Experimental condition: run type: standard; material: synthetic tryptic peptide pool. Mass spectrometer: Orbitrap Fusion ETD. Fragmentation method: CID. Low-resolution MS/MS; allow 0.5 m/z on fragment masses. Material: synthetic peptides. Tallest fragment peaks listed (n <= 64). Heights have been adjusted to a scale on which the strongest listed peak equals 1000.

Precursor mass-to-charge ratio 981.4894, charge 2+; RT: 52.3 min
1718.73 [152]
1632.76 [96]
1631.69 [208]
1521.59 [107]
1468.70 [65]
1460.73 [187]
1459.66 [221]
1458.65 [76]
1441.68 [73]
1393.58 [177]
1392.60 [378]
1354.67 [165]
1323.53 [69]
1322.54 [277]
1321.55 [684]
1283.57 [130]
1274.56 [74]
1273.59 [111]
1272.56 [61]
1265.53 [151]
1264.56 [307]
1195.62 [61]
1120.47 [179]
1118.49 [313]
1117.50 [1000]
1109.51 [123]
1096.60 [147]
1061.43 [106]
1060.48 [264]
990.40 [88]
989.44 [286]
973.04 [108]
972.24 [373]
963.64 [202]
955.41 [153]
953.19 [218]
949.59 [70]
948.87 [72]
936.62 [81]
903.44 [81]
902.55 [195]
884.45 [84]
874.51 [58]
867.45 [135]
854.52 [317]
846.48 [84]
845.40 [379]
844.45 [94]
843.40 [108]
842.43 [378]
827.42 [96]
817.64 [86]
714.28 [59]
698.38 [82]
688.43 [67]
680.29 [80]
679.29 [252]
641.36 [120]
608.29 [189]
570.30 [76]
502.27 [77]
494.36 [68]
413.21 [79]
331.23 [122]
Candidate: VLDLEAGFGAFYANYSPK
Confidence: 99%
Other possibilities: none found
Molecular formula: C93H132N20O27 | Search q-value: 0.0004 | Precursor neutral mass: 1960.964 Da
Labelled peaks: 331.23 (y3), 494.36 (y4), 608.29 (y5), 679.29 (y6), 842.43 (y7), 989.44 (y8), 1060.48 (y9), 1117.50 (y10), 1264.56 (y11), 1321.55 (y12), 1392.60 (y13), 1521.59 (y14), 570.30 (b5), 641.36 (b6), 698.38 (b7), 845.40 (b8), 902.55 (b9), 1120.47 (b11), 1283.57 (b12), 1354.67 (b13), 1468.70 (b14), 1631.69 (b15), 1718.73 (b16), 827.42 (b8-18), 884.45 (b9-18), 955.41 (b10-18), 413.21 (a4), 874.51 (a9), 972.24 (precursor-18(2+)), 843.40 (y7 M+1), 846.48 (b8 M+1), 903.44 (b9 M+1), 990.40 (y8 M+1), 1061.43 (y9 M+1), 1118.49 (y10 M+1), 1322.54 (y12 M+1), 1393.58 (y13 M+1), 1632.76 (b15 M+1)